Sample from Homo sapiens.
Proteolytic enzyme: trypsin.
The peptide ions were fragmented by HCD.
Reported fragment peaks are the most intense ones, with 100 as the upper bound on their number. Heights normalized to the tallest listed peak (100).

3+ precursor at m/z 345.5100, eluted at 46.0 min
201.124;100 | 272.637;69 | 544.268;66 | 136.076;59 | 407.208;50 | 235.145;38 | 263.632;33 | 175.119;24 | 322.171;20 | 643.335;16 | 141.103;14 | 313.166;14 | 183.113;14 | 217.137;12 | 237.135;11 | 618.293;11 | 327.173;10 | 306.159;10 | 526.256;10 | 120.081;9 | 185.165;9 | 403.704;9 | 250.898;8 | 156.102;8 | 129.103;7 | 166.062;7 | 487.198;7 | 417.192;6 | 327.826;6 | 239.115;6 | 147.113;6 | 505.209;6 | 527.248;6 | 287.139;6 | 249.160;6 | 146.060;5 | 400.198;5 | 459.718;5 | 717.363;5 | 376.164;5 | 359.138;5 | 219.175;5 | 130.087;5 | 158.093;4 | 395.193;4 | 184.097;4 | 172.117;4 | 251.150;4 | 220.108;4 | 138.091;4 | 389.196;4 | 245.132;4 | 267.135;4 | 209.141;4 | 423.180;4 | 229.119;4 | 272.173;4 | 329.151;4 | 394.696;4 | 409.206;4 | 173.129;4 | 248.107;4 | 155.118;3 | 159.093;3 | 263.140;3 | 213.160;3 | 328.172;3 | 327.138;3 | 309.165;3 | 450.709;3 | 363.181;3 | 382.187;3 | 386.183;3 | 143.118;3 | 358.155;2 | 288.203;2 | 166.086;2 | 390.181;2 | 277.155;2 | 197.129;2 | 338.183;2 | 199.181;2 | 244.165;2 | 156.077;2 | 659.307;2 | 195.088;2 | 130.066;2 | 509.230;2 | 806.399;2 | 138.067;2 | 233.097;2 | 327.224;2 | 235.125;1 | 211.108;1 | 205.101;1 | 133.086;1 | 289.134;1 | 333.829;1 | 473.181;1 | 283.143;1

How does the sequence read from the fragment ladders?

Neutral mass 1033.508 Da (precursor m/z 345.5100, 3+).

In the y series, reading runs from the C-terminus and begins at water plus a proton (19.018):
y1 175.119: +156.101 = R
y2 306.159: +131.040 = M
y3 407.208: +101.049 = T
y4 544.268: +137.060 = H
y5 643.335: +99.067 = V
y6 806.399: +163.064 = Y
Remaining mass between the last y ion and MH+: 228.12 = possibly D + L/I, or E + V (order not shown)

From these steps alone: [228.12 Da]YVHTMR.

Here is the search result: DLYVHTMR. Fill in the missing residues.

Gap 228.12 -> DL (228.111)
Its calculated mass is 1033.502 Da, and the precursor gives 1033.508.

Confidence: highly likely, 90%
Assignments:
* 175.119 = y1
* 306.159 = y2
* 407.208 = y3
* 544.268 = y4
* 272.637 = y4++
* 643.335 = y5
* 322.171 = y5++
* 806.399 = y6
* 403.704 = y6++
* 229.119 = b2
* 158.093 = y1-NH3
* 289.134 = y2-NH3
* 389.196 = y3-H2O
* 390.181 = y3-NH3
* 526.256 = y4-H2O
* 263.632 = y4-H2O++
* 313.166 = y5-H2O++
* 394.696 = y6-H2O++
* 395.193 = y6-NH3++
* 211.108 = b2-H2O
* 201.124 = a2
* 205.101 = int TM-CO
* 209.141 = int VH-CO
* 233.097 = int TM
* 235.145 = int YV-CO
* 237.135 = int VH
* 239.115 = int HT
* 249.160 = int LY-CO
* 263.140 = int YV
* 277.155 = int LY
* 338.183 = int VHT
* 400.198 = int YVH
* 136.076 = imm. Y